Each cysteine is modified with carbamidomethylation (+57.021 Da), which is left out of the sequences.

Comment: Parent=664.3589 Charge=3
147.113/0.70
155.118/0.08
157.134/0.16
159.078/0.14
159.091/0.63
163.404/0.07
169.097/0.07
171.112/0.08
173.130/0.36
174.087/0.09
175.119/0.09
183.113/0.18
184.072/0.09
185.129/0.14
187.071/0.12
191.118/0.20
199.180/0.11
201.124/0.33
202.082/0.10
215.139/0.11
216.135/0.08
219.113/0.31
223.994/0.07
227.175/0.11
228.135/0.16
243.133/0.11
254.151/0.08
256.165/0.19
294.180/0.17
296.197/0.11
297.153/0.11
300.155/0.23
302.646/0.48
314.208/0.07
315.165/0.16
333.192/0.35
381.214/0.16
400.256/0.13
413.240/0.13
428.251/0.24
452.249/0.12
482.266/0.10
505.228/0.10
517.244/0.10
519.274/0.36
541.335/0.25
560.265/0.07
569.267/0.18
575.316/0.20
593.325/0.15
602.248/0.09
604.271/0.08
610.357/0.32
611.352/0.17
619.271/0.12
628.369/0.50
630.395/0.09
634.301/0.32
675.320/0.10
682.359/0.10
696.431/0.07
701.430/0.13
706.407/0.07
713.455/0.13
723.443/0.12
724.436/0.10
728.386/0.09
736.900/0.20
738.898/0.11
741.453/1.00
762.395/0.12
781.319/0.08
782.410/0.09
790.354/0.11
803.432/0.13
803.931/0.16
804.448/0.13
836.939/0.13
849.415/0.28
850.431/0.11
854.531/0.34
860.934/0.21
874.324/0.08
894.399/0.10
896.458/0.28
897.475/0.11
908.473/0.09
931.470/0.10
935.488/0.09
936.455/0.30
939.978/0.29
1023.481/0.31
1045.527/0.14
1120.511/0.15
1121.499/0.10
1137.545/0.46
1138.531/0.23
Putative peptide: KGEILSLLNSSSKDWWK
Match confidence: 0.99
Alternative assignments: none
Elemental formula: C91H143N23O27; Monoisotopic mass: 1990.0524 Da; Share of listed intensity explained: 63%; Bond coverage: 14 of 16; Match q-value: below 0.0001; Protein match: Spectrin alpha actinin (EmuJ_000151600, A0A087VZH0); Observed mass: 1990.055 Da; Order taken from the database: K1-E3
Marked peaks: {"147.113": "y1", "333.192": "y2", "519.274": "y3", "634.301": "y4", "762.395": "y5", "849.415": "y6", "936.455": "y7", "1023.481": "y8", "1137.545": "y9", "569.267": "y9++", "682.359": "y11++", "782.410": "y13++", "315.165": "b3", "428.251": "b4", "541.335": "b5", "628.369": "b6", "741.453": "b7", "854.531": "b8", "736.900": "b14++", "1120.511": "y9-NH3", "560.265": "y9-H2O++", "169.097": "b2-NH3", "297.153": "b3-H2O", "610.357": "b6-H2O", "611.352": "b6-NH3", "723.443": "b7-H2O", "724.436": "b7-NH3", "728.386": "b14-NH3++", "400.256": "a4", "713.455": "a7", "159.078": "int(GE-CO)", "173.130": "int(LS-CO)", "174.087": "int(NS-CO)", "183.113": "int(LS-H2O)", "184.072": "int(NS-H2O)", "187.071": "int(GE)", "199.180": "int(IL-CO)", "201.124": "int(LS)", "202.082": "int(NS)", "215.139": "int(EI-CO)", "216.135": "int(SK)", "227.175": "int(IL)", "228.135": "int(LN)", "243.133": "int(EI)", "296.197": "int(ILS-H2O)", "300.155": "int(GEI)", "314.208": "int(ILS)", "413.240": "int(GEIL)", "517.244": "int(SKDW)", "159.091": "immonium W"}

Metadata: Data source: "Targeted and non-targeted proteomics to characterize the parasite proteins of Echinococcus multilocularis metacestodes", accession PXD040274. This one is from Echinococcus multilocularis. Experimental condition: material: metacestode vesicle tissue; method: nanoLC C18, Q Exactive, data-dependent label-free. The protein sample was treated with trypsin for digestion. The fragments were produced by HCD.